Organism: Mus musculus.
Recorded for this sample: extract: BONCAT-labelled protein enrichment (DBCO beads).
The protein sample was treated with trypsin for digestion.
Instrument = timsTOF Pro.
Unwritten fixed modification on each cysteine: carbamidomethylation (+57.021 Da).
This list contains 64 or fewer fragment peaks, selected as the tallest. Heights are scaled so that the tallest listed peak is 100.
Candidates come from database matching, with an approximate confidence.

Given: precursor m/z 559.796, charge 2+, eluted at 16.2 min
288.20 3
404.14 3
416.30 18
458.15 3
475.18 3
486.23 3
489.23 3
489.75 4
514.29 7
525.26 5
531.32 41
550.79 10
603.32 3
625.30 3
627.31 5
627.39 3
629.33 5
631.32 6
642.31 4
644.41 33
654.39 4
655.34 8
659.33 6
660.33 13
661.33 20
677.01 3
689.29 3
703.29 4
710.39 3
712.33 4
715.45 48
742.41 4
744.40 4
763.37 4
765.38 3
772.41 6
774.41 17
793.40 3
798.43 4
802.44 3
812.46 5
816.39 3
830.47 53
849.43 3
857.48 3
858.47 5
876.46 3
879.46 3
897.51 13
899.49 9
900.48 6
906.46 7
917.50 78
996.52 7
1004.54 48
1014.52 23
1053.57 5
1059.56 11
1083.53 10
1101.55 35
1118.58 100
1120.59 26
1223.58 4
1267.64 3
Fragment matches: 288.20 -> y2+ +IR, 416.30 -> y3+ +K, 531.32 -> y4+ +D, 644.41 -> y5+ +L, 715.45 -> y6+ +A, 830.47 -> y7+ +D, 917.50 -> y8+ +S, 1004.54 -> y9+ +S, 404.14 -> b4+, 475.18 -> b5+ +A, 703.29 -> b7+ +LD, 514.29 -> y4-NH3+, 627.39 -> y5-NH3+, 812.46 -> y7-H2O+, 899.49 -> y8-H2O+, 900.48 -> y8-NH3+, 458.15 -> b5-NH3+, 550.79 -> precursor-H2O++, 1118.58 -> precursor+
Proposed sequence: NSSDALDKIR
Estimated probability: 0.99
Mods: none
Chemical formula: C45H79N15O18
Monoisotopic mass: 1117.5728 Da
Share of listed intensity explained: 60%
Cleavages seen: 8 of 9
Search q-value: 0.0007
Source protein: Heat shock protein HSP 90-alpha (Hsp90aa1, P07901)
Neutral mass: 1117.577 Da
Termini: one end was not made by the enzyme